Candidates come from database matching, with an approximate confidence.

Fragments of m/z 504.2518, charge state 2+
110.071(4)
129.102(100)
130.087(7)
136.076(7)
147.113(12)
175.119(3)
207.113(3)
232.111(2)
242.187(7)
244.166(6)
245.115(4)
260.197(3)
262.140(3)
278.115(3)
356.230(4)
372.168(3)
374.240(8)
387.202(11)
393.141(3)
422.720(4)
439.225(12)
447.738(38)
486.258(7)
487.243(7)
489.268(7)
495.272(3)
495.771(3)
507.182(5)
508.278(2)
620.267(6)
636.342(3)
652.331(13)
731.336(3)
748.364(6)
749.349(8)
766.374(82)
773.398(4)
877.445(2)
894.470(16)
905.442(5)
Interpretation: YAHQFVDK (high)
PTMs: none; Formula: C47H66N12O13; Calculated mass: 1006.4872 Da; Protein match: tRNA (guanine(37)-N(1))-methyltransferase (MMP0323, Q6M0E8); Protein positions: 274-281; Species: Methanococcus maripaludis; Observed mass: 1006.489 Da
Peak annotations: 129.102 y1-H2O | 147.113 y1 | 387.202 y6²⁺ | 136.076 imm Y | 130.087 y1-NH3 | 110.071 imm H | 422.720 y7²⁺ | 245.115 y2-NH3 | 773.398 y6 | 207.113 a2 | 262.140 y2 | 372.168 b3 | 636.342 y5 | 508.278 y4

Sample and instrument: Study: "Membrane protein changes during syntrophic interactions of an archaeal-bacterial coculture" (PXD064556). Species in the dataset: Nitratidesulfovibrio vulgaris str. Hildenborough and Methanococcus maripaludis S2. Sample conditions: treatment: monoculture; material: whole cells; medium: CCMA medium, anaerobic, 37 °C; time: stationary phase. Proteins were subjected to digestion with trypsin. Fragment spectra were generated by HCD and measured on Orbitrap Exploris 480.